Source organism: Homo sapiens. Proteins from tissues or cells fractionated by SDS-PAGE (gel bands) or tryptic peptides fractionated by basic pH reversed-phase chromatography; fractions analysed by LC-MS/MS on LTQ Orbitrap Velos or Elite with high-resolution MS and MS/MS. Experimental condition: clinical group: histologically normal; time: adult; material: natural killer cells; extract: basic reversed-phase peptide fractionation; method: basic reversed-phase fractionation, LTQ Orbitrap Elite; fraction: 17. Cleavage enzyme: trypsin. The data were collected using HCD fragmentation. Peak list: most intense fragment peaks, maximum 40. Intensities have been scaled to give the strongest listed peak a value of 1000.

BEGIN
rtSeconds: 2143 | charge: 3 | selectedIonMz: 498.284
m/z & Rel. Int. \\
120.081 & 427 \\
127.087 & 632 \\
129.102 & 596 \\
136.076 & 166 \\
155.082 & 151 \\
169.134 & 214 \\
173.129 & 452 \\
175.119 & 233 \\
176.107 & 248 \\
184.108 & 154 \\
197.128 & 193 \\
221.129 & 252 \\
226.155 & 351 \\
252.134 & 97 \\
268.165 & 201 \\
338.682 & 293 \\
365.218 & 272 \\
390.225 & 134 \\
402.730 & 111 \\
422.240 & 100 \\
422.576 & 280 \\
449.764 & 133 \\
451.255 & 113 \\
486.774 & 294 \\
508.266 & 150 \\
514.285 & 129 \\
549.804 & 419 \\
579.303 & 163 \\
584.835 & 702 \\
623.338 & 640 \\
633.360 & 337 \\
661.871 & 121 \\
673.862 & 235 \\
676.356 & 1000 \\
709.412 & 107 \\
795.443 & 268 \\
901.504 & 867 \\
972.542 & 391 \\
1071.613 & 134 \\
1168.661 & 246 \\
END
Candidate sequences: {"(+42.01)-KGPPVAPKPAWFR": 0.99}
Mods: acetylation on the N-terminus
Molecular formula: C73H109N19O15
Calculated monoisotopic mass: 1491.8351 Da
Explained intensity: 68%
Cleavages seen: 11 of 12
Protein match: Pro-interleukin-16 (IL16, Q14005)
Order not fixed by the main ion series: W11-F12
Fragment ions:
| m/z | ion |
|---|---|
| 676.356 | y5 |
| 901.504 | y7 |
| 584.835 | y10 2+ |
| 127.087 | internal GP-CO |
| 120.081 | immonium F |
| 972.542 | y8 |
| 226.155 | internal PK |
| 633.360 | y11 2+ |
| 486.774 | y8 2+ |
| 338.682 | y5 2+ |
| 422.576 | y11 3+ |
| 365.218 | internal PPVA |
| 1168.661 | y10 |
| 175.119 | y1 |
| 169.134 | internal PV-CO |
| 268.165 | internal PVA |
| 197.128 | internal PV |
| 579.303 | y4 |
| 155.082 | internal GP |
| 508.266 | y3 |
| 1071.613 | y9 |
| 390.225 | y10 3+ |
| 661.871 | y12 2+ |
| 451.255 | y7 2+ |
| 402.730 | y6 2+ |
| 422.240 | b4 |
| 252.134 | internal GPP |